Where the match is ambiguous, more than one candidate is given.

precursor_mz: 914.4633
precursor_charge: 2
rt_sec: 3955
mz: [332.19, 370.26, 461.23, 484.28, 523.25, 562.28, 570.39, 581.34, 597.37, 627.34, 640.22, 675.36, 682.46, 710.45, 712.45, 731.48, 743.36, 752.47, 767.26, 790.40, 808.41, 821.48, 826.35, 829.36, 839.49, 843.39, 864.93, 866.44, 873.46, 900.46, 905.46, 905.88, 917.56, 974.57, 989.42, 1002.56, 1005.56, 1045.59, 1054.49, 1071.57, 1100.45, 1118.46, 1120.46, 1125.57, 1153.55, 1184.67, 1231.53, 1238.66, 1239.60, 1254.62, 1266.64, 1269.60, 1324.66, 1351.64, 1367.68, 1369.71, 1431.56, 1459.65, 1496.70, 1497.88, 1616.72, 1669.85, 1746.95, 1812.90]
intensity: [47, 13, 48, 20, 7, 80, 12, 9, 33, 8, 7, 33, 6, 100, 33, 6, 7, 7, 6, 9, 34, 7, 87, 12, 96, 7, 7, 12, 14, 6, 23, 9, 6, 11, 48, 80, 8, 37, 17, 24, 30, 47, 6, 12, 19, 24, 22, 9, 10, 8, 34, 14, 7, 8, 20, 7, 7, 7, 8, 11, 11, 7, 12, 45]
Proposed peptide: VLRDLIEYC(+47.98)LTEGQK (prob. 0.90)
Calculated monoisotopic mass: 1826.9084 Da
Precursor mass error: +2.0 ppm
Intensity explained: 64%
Order not fixed by the main ion series: L2-R3, G13-K15
Fragment matches: 332.19: y3, 461.23: y4, 484.28: b4, 562.28: y5, 597.37: b5, 675.36: y6, 710.45: b6, 821.48: b7-H2O, 826.35: y7, 839.49: b7, 864.93: y14^2, 905.46: precursor-H2O^2, 974.57: a8, 989.42: y8, 1002.56: b8, 1100.45: y9-H2O, 1118.46: y9, 1153.55: b9, 1231.53: y10, 1266.64: b10, 1367.68: b11, 1459.65: y12, 1496.70: b12

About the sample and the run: The digest was prepared with trypsin. Run on timsTOF Pro.